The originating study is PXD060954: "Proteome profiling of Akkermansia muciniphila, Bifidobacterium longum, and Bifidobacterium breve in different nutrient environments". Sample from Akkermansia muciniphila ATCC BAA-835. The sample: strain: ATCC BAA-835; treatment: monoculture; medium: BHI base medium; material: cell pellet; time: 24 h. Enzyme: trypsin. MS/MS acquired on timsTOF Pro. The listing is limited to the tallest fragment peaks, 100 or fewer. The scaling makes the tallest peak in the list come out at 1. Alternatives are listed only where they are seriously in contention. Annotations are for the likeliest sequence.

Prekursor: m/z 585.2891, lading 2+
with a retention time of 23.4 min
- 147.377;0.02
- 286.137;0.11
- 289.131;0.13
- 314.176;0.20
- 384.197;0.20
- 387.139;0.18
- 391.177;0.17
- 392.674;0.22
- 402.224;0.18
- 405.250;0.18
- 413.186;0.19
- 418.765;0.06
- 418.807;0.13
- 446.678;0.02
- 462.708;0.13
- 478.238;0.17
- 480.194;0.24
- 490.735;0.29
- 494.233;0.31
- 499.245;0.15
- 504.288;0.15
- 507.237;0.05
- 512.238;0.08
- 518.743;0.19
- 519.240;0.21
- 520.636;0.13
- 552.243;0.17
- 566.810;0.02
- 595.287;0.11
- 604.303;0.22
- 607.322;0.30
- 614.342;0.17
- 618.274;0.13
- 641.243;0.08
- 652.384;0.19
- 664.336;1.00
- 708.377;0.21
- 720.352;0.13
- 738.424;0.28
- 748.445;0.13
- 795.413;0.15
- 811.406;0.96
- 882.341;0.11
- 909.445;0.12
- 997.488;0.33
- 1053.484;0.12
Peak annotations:
494.233,y4
607.322,y5
664.336,y6
811.406,y7
997.488,y8
499.245,y8++
490.735,y8-NH3++
286.137,int(GID)
391.177,int(WFG)
Suggested sequence: TAWFGIDFGR - 99%
Modified residues: none
Chemical formula: C56H76N14O14
Monoisotopic mass: 1168.5665 Da
Error: -2.5 ppm
Matched intensity: 40%
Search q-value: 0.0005
Taxon: Akkermansia muciniphila
Residues whose order the peaks leave open: T1-A2, D7-R10